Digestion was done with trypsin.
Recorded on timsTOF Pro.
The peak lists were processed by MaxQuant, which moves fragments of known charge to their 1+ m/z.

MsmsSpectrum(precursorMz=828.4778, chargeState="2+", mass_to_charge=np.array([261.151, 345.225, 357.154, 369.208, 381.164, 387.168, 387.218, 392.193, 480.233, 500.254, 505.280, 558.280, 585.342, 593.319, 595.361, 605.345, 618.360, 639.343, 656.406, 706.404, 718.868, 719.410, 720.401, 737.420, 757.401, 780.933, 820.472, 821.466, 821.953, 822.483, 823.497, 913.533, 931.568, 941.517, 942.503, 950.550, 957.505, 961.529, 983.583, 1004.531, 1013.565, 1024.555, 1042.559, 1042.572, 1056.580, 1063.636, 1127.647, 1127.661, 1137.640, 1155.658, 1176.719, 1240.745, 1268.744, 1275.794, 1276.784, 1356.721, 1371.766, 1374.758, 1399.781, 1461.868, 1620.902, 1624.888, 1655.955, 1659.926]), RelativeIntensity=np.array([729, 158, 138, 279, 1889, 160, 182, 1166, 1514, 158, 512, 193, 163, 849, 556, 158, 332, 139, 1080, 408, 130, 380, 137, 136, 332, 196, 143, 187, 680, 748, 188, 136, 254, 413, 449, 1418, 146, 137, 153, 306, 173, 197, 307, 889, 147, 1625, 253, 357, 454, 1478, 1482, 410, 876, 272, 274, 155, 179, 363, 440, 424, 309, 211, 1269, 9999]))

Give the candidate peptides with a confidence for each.
GHWVILQNIHLVAR
Probability: 0.99

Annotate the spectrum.
- y3, 345.23
- b3, 381.16
- b4, 480.23
- b5, 593.32
- y5, 595.36
- b6, 706.40
- y7, 822.48
- y8, 950.55
- y9, 1063.64
- y10, 1176.72
- y11, 1275.79
- y12, 1461.87
- parent, 1655.96

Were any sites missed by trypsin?
Zero missed sites.

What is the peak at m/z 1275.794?
mz=1275.794; ion=y11; description=the last 11 residues (VILQNIHLVAR), charge 1+